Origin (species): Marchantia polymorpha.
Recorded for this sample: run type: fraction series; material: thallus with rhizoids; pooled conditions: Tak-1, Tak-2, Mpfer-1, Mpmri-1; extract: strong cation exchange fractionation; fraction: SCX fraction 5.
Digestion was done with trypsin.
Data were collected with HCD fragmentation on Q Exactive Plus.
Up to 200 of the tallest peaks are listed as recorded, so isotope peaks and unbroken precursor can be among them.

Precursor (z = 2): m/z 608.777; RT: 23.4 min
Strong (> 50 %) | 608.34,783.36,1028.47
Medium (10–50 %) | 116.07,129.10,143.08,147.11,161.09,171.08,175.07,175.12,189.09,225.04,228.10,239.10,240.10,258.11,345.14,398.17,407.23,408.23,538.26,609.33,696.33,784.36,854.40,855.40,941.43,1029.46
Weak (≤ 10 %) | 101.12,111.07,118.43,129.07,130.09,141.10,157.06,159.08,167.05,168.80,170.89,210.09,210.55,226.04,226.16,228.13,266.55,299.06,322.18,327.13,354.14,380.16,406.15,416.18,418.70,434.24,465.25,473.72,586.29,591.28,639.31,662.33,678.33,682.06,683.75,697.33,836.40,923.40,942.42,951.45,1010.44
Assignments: 157.06 internal SS-H2O, 159.08 internal SA, 161.09 a(2), 171.08 b(2)-H2O, 175.07 internal SS, 175.12 y(1), 189.09 b(2), 258.11 b(3)-H2O, 345.14 b(4)-H2O, 416.18 b(5)-H2O, 418.70 y(8)-H2O++, 538.26 y(4), 639.31 y(5), 678.33 y(6)-H2O, 696.33 y(6), 783.36 y(7), 784.36 y(7) M+1, 836.40 y(8)-H2O, 854.40 y(8), 855.40 y(8) M+1, 941.43 y(9), 1010.44 y(10)-H2O, 1028.47 y(10)
Proposed peptide: STSSASGTFTDR (confidence 99%)
Formula: C48H77N15O22
Monoisotopic mass: 1215.5368 Da
Explained intensity: 52%
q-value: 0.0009
Measured neutral mass: 1215.539 Da